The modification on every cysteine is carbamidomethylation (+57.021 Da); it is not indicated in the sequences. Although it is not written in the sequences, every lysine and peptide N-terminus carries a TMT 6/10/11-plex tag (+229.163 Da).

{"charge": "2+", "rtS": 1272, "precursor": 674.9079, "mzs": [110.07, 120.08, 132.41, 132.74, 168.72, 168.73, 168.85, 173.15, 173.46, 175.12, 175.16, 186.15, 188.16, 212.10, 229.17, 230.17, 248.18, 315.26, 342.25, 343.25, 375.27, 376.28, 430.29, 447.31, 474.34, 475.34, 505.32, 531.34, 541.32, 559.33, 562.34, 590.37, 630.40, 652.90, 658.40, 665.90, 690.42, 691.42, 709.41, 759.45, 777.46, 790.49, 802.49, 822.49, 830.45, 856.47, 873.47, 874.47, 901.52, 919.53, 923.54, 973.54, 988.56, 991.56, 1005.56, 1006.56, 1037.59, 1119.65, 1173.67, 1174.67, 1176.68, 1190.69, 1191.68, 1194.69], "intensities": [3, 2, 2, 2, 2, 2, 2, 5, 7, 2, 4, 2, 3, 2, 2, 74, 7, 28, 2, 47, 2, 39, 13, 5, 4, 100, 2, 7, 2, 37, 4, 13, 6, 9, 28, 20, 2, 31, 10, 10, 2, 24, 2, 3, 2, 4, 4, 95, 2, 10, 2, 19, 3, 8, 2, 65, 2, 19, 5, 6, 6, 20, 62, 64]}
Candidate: ISEVTDVK
Match probability: 99%
Other contenders: n/a
Modified residues: only the fixed ones; Explained intensity: 70%; Bonds covered: 7 of 7; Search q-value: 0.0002; From protein: Tektin-5 (TEKT5, Q96M29); Position in protein: 346-353; Protein's organism: Homo sapiens; Precursor neutral mass: 1347.801 Da; Order taken from the database: none
Annotation: y2 475.34 | b6 874.47 | cleaved tag 230.17 | y7 1006.56 | b1 343.25 | y1 376.28 | b3 559.33 | y4 691.42 | a1 315.26 | b4 658.40 | y5 790.49 | prec-H2O++ 665.90 | b7 973.54 | y3 590.37 | b2 430.29 | b5 759.45 | y6 919.53 | a3 531.34 | a4 630.40 | b6-H2O 856.47 | y7-H2O 988.56 | b3-H2O 541.32 | y6-H2O 901.52

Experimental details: The biological source of the sample is Homo sapiens. Experimental condition: material: sperm from semen; clinical group: normal. Digestion: trypsin. MS instrument: Orbitrap Fusion | fragmentation: HCD.